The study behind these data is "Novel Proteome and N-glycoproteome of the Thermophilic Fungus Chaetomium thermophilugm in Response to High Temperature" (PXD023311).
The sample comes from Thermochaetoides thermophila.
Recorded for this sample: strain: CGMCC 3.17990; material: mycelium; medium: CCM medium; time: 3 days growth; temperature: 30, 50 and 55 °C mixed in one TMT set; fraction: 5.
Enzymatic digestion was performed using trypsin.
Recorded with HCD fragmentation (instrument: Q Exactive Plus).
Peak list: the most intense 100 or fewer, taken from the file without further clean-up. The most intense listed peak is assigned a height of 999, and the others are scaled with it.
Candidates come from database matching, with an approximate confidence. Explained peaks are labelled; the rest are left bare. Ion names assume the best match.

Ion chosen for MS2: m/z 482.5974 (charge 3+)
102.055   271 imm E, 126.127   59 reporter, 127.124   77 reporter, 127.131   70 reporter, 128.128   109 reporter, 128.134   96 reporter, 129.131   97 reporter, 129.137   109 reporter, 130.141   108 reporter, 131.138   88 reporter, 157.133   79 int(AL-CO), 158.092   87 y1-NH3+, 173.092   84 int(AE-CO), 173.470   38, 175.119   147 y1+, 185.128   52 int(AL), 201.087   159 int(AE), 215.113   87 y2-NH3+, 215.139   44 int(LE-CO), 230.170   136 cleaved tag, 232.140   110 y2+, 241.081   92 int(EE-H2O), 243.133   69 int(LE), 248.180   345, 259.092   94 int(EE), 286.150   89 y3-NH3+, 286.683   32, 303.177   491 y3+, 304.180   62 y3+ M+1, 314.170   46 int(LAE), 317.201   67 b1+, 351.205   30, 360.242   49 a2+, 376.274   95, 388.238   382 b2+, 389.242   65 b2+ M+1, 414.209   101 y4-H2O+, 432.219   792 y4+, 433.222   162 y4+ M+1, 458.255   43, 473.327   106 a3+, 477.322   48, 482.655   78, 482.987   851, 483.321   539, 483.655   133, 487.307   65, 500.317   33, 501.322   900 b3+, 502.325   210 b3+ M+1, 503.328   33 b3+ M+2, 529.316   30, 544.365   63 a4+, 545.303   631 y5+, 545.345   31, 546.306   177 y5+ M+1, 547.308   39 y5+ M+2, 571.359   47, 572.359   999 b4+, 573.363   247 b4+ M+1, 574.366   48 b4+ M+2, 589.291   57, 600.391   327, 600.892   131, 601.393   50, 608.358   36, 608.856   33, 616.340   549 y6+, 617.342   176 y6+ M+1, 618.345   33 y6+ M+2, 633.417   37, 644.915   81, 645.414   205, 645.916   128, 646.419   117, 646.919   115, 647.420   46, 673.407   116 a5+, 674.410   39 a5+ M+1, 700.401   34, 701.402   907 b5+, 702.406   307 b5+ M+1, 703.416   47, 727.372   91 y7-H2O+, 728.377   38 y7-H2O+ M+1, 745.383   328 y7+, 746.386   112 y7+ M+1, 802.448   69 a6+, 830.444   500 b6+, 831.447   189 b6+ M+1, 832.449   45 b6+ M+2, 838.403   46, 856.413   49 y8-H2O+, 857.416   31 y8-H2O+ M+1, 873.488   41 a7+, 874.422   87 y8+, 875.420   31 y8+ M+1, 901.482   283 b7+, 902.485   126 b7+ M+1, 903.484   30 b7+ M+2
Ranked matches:
  (tmt)-SALAEEALEAGR	confident, 99%
Formula: C58[13C]4H105N16[15N]O22
Theoretical neutral mass: 1444.7725 Da
Precursor error: -1.4 ppm
Explained intensity: 76%
Cleavages seen: 11 of 11
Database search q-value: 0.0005
Protein: Clustered mitochondria protein homolog (CLU1, G0S6Y4)
Location: 952-963
Taxon: Chaetomium thermophilum
Neutral mass: 1444.770 Da
Order taken from the database: none